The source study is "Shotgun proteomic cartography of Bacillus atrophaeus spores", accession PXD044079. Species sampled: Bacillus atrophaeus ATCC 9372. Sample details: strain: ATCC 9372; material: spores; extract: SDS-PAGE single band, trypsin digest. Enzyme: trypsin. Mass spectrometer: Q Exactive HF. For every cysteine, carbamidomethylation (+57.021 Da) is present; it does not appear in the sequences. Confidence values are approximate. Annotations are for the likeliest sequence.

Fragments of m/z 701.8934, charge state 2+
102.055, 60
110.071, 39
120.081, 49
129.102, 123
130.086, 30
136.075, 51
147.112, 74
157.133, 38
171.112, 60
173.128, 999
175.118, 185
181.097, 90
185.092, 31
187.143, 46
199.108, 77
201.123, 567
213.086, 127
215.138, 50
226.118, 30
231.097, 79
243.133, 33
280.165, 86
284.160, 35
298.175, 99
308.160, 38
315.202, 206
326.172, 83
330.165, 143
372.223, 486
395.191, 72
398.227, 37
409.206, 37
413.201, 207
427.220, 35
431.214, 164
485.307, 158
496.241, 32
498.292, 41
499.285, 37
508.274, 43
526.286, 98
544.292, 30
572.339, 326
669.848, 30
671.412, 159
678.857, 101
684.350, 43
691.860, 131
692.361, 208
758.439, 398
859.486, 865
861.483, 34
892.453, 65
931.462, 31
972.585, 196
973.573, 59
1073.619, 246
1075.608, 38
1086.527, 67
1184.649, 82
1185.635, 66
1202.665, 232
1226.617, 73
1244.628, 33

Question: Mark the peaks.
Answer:
* 147.112 = y1
* 315.202 = y3
* 372.223 = y4
* 485.307 = y5
* 572.339 = y6
* 671.412 = y7
* 758.439 = y8
* 859.486 = y9
* 1073.619 = y11
* 1202.665 = y12
* 201.123 = b2
* 330.165 = b3
* 431.214 = b4
* 544.292 = b5
* 1185.635 = b12
* 129.102 = y1-H2O
* 130.086 = y1-NH3
* 298.175 = y3-NH3
* 1184.649 = y12-H2O
* 413.201 = b4-H2O
* 526.286 = b5-H2O
* 173.128 = a2
* 171.112 = int. IG
* 187.143 = int. TL-CO
* 213.086 = int. ET-H2O
* 215.138 = int. TL
* 226.118 = int. GPA
* 231.097 = int. ET
* 243.133 = int. IE
* 102.055 = immonium E

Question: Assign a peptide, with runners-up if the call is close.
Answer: SIETLTSVSIGPAK (very high)

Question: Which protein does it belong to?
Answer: Transcription-repair-coupling factor (mfd, A0ABN3ZH94), residues 214 to 227.

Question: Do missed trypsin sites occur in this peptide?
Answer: Zero.